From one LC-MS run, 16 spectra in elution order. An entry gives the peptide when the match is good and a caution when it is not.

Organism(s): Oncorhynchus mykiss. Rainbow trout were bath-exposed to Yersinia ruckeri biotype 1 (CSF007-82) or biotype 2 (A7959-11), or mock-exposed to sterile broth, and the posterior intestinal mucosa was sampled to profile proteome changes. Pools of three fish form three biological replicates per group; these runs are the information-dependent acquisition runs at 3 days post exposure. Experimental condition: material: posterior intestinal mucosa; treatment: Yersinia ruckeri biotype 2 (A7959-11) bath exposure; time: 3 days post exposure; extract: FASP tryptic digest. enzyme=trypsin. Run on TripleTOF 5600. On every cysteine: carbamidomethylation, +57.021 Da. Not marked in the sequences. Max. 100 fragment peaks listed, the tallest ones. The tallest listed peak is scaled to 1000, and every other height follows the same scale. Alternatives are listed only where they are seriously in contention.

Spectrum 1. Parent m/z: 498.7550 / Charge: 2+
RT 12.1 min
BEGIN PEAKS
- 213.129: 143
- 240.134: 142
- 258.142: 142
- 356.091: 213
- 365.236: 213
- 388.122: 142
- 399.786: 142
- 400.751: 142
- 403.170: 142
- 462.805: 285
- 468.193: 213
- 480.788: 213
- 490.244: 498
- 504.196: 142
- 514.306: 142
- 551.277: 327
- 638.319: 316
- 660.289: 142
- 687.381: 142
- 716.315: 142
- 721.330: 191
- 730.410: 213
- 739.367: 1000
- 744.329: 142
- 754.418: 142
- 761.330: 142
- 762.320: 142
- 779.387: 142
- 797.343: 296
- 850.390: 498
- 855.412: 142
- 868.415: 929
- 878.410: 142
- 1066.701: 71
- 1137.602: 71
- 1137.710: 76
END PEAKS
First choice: KETSGEFAK [fair, 80%]
Fragment ions: 240.134 (b2-H2O); 258.142 (b2); 490.244 (precursor-NH3++); 551.277 (y5); 638.319 (y6); 739.367 (y7); 762.320 (b7-NH3); 850.390 (b8); 868.415 (y8)

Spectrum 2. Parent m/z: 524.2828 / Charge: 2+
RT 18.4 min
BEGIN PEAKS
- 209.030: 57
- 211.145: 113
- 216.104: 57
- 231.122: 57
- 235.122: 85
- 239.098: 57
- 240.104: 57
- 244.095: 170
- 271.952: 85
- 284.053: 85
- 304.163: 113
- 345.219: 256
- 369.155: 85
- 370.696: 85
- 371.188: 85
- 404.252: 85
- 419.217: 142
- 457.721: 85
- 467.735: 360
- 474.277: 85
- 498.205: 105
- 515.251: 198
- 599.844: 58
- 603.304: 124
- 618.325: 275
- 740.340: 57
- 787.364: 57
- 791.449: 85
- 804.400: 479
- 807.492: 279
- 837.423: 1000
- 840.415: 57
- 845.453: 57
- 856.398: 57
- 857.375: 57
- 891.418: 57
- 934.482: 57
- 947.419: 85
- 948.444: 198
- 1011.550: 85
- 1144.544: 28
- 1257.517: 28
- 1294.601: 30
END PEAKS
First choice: IPPHEEVAR [tentative, 60%]
Fragment ions: 211.145 (b2); 345.219 (y3); 419.217 (y7++); 467.735 (y8++); 603.304 (y5); 837.423 (y7); 934.482 (y8)

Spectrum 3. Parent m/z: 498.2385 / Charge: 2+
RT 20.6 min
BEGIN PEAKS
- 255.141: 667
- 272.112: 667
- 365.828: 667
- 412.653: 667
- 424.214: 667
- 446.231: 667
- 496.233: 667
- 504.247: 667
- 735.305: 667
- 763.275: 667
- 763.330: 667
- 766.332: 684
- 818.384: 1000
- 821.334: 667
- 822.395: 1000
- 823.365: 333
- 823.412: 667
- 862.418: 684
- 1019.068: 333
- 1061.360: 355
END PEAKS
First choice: not identified

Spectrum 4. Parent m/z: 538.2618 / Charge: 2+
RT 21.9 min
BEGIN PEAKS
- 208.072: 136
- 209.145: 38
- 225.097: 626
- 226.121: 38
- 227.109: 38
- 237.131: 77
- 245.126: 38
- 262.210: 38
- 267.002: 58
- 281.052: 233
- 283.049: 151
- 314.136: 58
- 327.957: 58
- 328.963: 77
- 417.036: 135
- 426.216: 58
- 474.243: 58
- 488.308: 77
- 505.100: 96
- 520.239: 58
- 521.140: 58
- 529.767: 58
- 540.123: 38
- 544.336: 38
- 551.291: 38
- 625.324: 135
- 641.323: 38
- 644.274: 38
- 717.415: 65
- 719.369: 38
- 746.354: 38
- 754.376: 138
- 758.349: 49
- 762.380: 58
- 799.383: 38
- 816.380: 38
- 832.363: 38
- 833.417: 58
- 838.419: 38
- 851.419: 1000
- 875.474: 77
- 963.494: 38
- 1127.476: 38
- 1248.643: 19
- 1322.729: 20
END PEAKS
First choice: SHPESLYSR [tentative, 60%]
Fragment ions: 225.097 (b2); 245.126 (y2-NH3); 426.216 (y7++); 625.324 (y5); 754.376 (y6); 833.417 (y7-H2O); 851.419 (y7)

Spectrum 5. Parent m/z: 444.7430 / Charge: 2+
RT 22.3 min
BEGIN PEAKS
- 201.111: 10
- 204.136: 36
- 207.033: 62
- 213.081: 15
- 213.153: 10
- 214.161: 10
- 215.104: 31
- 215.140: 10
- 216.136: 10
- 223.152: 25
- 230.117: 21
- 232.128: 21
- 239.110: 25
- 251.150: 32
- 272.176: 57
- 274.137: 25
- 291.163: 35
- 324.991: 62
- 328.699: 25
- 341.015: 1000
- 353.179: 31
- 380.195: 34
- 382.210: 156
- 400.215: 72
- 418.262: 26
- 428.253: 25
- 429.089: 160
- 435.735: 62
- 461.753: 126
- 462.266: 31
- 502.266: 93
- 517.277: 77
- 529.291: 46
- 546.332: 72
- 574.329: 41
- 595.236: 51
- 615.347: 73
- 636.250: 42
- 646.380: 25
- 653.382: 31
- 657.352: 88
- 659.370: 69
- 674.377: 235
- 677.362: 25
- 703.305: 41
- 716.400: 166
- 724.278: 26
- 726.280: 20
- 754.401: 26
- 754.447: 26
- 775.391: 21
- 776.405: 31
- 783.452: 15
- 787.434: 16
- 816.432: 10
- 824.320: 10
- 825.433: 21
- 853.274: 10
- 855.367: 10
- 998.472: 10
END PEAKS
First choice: TATITEPR [fair, 80%]
Fragment ions: 272.176 (y2); 274.137 (b3); 435.735 (precursor-H2O++); 502.266 (y4); 615.347 (y5); 716.400 (y6); 787.434 (y7)

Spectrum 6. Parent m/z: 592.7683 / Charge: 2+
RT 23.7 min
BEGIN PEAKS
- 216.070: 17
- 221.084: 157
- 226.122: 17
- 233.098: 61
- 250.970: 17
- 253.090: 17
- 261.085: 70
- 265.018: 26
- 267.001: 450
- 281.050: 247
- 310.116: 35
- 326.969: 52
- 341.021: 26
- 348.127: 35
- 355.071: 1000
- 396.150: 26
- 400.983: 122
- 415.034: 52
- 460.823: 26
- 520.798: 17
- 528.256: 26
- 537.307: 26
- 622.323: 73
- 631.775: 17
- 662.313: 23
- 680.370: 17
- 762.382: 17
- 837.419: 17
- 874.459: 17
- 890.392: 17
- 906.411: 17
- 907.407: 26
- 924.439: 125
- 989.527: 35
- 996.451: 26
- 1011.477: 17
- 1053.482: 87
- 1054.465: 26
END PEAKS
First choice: MESSQPSGSFK [fair, 70%]
Fragment ions: 233.098 (a2); 348.127 (b3); 622.323 (y6); 837.419 (y8); 907.407 (y9-NH3); 924.439 (y9); 1053.482 (y10)

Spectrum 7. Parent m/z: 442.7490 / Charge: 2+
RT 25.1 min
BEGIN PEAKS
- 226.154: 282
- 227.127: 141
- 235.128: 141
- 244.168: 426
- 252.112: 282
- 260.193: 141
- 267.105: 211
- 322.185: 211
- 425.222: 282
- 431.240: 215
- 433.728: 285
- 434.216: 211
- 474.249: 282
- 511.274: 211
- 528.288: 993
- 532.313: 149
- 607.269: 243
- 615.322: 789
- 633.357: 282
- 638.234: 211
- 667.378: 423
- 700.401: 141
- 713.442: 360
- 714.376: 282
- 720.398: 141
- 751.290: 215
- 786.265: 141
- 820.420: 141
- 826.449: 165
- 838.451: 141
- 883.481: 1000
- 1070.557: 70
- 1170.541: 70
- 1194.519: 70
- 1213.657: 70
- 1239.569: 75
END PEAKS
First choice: GLVSPGAGAR [good, 85%]
Fragment ions: 431.240 (y5); 528.288 (y6); 615.322 (y7); 714.376 (y8)

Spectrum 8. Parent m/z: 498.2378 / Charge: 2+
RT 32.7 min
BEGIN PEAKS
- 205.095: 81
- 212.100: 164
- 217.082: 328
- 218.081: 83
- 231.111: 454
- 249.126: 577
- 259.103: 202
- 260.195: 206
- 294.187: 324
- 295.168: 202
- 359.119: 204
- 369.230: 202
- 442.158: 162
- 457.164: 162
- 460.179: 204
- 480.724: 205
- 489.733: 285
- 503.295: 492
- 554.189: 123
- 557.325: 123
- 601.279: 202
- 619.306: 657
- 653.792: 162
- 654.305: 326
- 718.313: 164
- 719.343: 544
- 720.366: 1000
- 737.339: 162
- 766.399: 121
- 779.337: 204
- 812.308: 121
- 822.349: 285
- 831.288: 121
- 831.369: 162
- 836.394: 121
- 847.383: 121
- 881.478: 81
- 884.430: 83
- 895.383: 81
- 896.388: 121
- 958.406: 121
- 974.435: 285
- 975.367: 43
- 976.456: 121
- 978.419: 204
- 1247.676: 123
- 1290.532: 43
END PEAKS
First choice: unknown

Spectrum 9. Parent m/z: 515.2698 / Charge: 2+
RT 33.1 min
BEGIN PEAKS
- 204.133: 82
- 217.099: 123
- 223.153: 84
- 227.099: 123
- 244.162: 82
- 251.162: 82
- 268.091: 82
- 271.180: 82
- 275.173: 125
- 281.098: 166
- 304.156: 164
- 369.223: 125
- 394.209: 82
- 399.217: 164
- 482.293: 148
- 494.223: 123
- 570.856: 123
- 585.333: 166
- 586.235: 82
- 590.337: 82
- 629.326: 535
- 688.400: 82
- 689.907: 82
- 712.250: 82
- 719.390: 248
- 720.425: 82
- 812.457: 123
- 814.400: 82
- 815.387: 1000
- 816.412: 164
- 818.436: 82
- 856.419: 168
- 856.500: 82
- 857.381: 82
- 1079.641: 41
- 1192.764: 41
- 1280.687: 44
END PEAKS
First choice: unknown

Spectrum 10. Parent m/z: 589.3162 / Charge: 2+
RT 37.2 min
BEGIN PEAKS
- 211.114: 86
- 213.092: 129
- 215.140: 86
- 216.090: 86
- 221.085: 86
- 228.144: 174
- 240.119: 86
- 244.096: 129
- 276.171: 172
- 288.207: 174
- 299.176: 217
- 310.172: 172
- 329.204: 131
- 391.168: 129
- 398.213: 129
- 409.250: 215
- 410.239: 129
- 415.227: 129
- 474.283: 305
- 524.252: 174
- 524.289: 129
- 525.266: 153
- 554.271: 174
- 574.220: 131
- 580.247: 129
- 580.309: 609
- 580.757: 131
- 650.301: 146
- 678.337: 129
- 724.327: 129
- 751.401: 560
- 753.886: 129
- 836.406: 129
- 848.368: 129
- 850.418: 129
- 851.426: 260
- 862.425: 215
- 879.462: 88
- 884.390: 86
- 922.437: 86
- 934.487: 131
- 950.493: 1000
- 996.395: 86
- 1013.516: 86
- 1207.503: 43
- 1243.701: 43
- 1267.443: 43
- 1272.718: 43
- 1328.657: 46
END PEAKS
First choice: QVAQNLDVYK [fair, 80%]
Fragment ions: 299.176 (b3); 310.172 (y2); 409.250 (y3); 524.252 (b5-NH3); 580.309 (precursor-H2O++); 751.401 (y6); 851.426 (b8-NH3); 862.425 (y7-NH3); 879.462 (y7); 950.493 (y8); 1013.516 (b9-H2O)

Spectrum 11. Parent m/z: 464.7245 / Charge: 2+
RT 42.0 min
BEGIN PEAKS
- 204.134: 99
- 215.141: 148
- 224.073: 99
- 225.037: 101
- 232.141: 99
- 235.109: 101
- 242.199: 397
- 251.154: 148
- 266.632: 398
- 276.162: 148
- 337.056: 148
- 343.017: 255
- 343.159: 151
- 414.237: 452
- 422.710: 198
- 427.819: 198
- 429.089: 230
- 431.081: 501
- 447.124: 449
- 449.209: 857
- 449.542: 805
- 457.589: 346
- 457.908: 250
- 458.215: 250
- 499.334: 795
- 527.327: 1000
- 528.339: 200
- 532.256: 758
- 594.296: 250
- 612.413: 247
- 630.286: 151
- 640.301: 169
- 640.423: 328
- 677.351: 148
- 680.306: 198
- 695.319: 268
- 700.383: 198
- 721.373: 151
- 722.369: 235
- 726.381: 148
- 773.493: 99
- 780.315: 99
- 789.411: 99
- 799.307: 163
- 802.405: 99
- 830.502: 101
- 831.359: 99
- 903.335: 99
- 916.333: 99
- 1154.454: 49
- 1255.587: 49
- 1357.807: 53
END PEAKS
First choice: unknown

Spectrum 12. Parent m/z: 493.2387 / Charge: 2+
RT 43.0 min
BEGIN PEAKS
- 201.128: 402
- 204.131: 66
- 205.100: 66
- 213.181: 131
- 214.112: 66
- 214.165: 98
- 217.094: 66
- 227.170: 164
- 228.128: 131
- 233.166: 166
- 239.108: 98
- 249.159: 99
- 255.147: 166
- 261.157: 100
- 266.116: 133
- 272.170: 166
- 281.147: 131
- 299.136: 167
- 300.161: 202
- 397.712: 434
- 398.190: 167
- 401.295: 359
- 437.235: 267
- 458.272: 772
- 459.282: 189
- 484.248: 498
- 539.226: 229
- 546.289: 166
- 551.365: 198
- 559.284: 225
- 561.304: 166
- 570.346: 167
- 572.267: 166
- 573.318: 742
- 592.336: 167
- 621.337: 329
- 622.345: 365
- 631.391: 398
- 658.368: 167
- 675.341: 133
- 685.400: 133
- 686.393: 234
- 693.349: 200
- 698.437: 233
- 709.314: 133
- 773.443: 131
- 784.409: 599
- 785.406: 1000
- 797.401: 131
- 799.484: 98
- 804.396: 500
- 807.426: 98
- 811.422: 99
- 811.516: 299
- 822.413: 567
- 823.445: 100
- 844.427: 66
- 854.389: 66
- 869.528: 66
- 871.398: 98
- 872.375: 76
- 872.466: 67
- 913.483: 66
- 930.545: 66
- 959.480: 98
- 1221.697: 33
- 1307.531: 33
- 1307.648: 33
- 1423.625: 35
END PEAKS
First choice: unassigned

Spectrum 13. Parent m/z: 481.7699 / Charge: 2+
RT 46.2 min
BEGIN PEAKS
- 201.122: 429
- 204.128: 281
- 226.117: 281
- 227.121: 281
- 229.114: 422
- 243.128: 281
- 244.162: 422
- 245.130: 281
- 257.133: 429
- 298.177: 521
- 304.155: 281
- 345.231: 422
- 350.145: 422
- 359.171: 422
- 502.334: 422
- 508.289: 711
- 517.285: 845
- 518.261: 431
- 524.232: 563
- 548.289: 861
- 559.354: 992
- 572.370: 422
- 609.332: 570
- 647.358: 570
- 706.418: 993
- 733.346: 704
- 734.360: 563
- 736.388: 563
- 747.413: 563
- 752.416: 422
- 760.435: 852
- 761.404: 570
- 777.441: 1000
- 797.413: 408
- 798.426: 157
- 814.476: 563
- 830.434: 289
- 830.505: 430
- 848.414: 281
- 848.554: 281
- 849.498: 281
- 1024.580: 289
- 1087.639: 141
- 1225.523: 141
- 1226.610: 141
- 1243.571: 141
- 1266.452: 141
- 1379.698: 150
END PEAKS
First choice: no reliable match

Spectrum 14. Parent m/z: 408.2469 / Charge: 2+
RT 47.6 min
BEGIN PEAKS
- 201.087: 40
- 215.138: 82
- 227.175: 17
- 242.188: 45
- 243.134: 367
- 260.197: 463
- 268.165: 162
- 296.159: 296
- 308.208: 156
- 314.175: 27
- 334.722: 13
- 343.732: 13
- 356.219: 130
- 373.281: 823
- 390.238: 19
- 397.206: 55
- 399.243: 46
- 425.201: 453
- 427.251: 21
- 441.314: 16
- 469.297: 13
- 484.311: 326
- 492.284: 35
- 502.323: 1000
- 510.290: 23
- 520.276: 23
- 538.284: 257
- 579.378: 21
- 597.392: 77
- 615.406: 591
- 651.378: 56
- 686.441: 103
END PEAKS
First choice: EALELLK [tentative, 40%]; EALELIK [tentative, 40%]
Fragment ions (best match): 201.087 (b2); 215.138 (internal-LE-CO); 227.175 (internal-LL); 242.188 (y2-H2O); 243.134 (internal-LE); 260.197 (y2); 296.159 (b3-H2O); 308.208 (y5++); 314.175 (b3); 334.722 (y6-H2O++); 356.219 (internal-LEL); 373.281 (y3); 399.243 (precursor-H2O++); 425.201 (b4-H2O); 484.311 (y4-H2O); 502.323 (y4); 538.284 (b5-H2O); 597.392 (y5-H2O); 615.406 (y5); 651.378 (b6-H2O); 686.441 (y6)

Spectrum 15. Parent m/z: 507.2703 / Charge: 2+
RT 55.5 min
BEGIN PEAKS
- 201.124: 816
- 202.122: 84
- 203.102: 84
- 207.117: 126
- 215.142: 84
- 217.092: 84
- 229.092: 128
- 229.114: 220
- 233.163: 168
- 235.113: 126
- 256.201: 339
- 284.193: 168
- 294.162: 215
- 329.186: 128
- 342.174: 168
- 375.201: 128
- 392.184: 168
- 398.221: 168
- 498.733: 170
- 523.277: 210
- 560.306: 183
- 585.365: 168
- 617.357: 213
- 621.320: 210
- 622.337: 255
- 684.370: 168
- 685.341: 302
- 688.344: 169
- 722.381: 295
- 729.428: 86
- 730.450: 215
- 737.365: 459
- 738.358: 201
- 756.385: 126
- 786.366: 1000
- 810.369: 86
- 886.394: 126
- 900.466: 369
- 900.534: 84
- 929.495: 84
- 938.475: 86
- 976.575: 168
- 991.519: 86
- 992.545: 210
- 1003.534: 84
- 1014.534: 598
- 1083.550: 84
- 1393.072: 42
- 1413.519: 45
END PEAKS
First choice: unassigned

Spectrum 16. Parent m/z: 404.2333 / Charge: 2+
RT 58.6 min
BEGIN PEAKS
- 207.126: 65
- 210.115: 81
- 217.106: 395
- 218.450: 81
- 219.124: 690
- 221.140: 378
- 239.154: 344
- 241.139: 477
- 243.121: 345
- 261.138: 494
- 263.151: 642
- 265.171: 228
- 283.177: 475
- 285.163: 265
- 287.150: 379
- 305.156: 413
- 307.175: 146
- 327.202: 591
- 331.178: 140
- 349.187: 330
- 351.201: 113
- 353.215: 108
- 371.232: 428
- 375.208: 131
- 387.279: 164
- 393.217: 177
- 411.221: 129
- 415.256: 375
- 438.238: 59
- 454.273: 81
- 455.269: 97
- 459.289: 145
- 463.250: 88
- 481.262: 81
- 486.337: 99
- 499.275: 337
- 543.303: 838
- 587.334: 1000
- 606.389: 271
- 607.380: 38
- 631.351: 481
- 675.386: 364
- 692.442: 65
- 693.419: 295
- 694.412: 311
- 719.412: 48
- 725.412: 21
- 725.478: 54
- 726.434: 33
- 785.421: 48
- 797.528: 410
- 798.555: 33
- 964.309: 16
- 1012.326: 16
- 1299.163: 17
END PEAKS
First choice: no peptide assigned